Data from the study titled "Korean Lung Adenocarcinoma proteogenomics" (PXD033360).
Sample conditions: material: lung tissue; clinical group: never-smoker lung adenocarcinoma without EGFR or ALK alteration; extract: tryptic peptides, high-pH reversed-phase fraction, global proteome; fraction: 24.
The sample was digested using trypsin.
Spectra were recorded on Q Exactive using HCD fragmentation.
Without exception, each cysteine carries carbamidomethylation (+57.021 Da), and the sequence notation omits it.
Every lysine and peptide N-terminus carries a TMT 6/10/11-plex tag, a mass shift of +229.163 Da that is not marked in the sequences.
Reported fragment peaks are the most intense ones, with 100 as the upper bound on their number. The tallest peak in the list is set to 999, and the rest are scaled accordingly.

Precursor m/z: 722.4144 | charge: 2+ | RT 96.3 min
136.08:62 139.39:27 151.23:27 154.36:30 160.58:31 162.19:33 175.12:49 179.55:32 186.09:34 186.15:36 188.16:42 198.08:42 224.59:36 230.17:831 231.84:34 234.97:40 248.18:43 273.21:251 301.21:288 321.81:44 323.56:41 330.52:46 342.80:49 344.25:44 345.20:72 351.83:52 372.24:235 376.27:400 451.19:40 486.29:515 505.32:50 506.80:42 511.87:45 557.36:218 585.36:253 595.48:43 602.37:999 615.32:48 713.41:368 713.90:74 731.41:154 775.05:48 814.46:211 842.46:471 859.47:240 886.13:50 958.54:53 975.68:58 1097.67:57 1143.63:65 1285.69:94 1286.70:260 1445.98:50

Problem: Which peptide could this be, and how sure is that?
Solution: AANVQEPEK (confidence 99%)

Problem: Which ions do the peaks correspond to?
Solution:
602.37	y3+
230.17	whole tag
486.29	b3+
842.46	b6+
376.27	y1+
713.41	b5+
301.21	b1+
585.36	b4+
273.21	a1+
859.47	y5+
372.24	b2+
557.36	a4+
814.46	a6+
731.41	y4+
713.90	precursor-NH3++
958.54	y6+
505.32	y2+
344.25	a2+
186.09	internal-AN

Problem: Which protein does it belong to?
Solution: Ribosomal RNA processing protein 1 homolog A (RRP1, P56182), residues 447 to 455.

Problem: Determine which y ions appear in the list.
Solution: y1, y2, y3, y4, y5 and y6.

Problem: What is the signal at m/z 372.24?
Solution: The peak at m/z 372.24 is b2+: the first 2 residues (AA), charge 1+.

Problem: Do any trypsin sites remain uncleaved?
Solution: The peptide contains none.